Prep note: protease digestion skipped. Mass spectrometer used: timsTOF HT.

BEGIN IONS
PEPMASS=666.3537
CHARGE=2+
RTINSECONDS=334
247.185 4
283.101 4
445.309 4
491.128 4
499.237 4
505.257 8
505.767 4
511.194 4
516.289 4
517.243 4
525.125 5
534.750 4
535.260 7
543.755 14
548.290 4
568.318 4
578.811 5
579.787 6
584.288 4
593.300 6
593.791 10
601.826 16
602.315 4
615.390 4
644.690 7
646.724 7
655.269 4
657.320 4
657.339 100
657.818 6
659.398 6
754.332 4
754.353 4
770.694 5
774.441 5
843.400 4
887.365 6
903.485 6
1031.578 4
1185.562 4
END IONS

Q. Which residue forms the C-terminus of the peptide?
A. Lysine, symbol K.

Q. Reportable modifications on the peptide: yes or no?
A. Negative.

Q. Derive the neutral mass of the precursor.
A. 1330.693 Da. Working: subtract the proton mass 1.00728 from the m/z, then multiply by 2.

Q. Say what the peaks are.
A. 445.309 = y4 | 659.398 = y6 | 774.441 = y7 | 903.485 = y8 | 1031.578 = y9 | 516.289 = y9++ | 601.826 = y11++ | 887.365 = b8 | 543.755 = b10++ | 1185.562 = b11 | 593.300 = b11++ | 283.101 = b3-H2O | 655.269 = b6-H2O | 754.332 = b7-H2O | 499.237 = b9-H2O++ | 534.750 = b10-H2O++ | 584.288 = b11-H2O++ | 657.339 = parent-H2O++ | 657.818 = parent-NH3++

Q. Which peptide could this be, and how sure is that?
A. EGNKEDVDKAVK
Estimated probability: 90%

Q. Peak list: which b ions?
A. b8, b10 and b11.

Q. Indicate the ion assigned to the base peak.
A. m/z 657.339 is labelled parent-H2O++, which refers to the whole peptide after loss of water.

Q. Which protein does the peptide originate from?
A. Aldehyde dehydrogenase, mitochondrial (Aldh2, P47738), residues 72 to 83.

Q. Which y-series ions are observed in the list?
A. y4, y6, y7, y8, y9 and y11.